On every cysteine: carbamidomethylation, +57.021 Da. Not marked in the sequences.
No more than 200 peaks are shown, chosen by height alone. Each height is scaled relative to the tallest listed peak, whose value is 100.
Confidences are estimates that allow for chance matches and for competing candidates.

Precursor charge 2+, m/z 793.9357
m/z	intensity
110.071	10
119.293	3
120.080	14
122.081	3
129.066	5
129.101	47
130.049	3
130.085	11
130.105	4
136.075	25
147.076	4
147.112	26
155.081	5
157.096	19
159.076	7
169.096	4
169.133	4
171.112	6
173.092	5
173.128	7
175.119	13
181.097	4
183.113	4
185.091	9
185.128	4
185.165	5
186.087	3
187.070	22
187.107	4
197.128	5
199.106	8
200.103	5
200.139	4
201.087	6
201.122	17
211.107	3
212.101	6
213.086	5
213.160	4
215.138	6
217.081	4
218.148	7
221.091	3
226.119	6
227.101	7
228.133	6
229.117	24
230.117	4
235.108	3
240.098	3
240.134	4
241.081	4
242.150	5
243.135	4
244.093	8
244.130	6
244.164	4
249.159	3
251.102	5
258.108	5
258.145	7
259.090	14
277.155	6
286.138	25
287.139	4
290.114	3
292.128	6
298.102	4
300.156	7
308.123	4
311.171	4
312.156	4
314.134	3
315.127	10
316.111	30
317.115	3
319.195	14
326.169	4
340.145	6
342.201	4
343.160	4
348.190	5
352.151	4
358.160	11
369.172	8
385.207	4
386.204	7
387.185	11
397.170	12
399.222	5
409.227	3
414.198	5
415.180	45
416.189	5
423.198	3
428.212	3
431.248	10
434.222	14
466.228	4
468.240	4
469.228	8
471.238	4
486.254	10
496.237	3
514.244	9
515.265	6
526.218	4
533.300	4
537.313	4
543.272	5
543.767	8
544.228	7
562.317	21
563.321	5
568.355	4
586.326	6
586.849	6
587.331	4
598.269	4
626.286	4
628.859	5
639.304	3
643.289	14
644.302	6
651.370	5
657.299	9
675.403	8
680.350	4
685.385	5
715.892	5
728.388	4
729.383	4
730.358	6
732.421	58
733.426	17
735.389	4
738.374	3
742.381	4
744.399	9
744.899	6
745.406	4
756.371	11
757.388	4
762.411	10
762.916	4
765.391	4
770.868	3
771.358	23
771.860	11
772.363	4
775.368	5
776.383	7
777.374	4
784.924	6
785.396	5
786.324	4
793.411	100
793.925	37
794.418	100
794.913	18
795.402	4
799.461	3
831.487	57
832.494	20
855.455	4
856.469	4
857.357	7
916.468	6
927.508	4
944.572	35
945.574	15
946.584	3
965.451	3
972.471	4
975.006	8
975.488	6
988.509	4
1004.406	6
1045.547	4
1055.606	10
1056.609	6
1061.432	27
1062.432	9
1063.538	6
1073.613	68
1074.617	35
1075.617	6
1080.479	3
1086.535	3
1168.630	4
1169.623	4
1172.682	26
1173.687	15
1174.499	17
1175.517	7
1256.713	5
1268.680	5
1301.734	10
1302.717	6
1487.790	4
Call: VGEEVEIVGIKDTAK - 99%
Theoretical neutral mass: 1585.8563 Da
Mass error: +0.3 ppm
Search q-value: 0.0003
Marked peaks: y1 at 147.112 | y2 at 218.148 | y3 at 319.195 | y4 at 434.222 | y5 at 562.317 | y6 at 675.403 | y7 at 732.421 | y8 at 831.487 | y9 at 944.572 | y10 at 1073.613 | y10++ at 537.313 | y11 at 1172.682 | y11++ at 586.849 | y12 at 1301.734 | y12++ at 651.370 | y13++ at 715.892 | y14 at 1487.790 | y14++ at 744.399 | b2 at 157.096 | b3 at 286.138 | b4 at 415.180 | b5 at 514.244 | b6 at 643.289 | b7 at 756.371 | y1-NH3 at 130.085 | y2-H2O at 200.139 | y2-NH3 at 201.122 | y10-H2O at 1055.606 | y14-H2O++ at 735.389 | b4-H2O at 397.170 | b5-H2O at 496.237 | a2 at 129.101 | a3 at 258.145 | a4 at 387.185 | a5 at 486.254 | prec-H2O++ at 784.924 | prec++ at 793.925 | internal-TA-H2O at 155.081 | internal-GE-CO at 159.076 | internal-GI at 171.112 | internal-TA at 173.092 | internal-IV-CO at 185.165 | internal-GE at 187.070 | internal-EV-H2O at 211.107 | internal-IV at 213.160 | internal-EI-CO at 215.138 | internal-DT at 217.081 | internal-EV at 229.117 | internal-EE-H2O at 241.081 | internal-EI at 243.135 | internal-KD at 244.130 | internal-EE at 259.090 | internal-GEE-H2O at 298.102 | internal-GEE at 316.111 | internal-VEI at 342.201 | internal-EEV at 358.160 | internal-EIVG at 399.222 | internal-EVEI at 471.238 | a2 isotope at 130.105 | b3 isotope at 287.139 | internal-GEE isotope at 317.115 | y5 isotope at 563.321 | y7 isotope at 733.426 | y14++ isotope at 744.899 | y14++ 2nd isotope at 745.406 | y8 isotope at 832.494 | y9 isotope at 945.574 | y9 2nd isotope at 946.584 | y10-H2O isotope at 1056.609 | y10 isotope at 1074.617 | y10 2nd isotope at 1075.617 | y11 isotope at 1173.687

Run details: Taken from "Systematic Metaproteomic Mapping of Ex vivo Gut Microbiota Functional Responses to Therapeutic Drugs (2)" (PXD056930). Sample conditions: organism: human gut metagenome; material: feces (ex vivo cultured gut microbiota). The peptides come from proteins digested with trypsin. The fragmentation method was HCD, and the measurements were made on Orbitrap Exploris 480.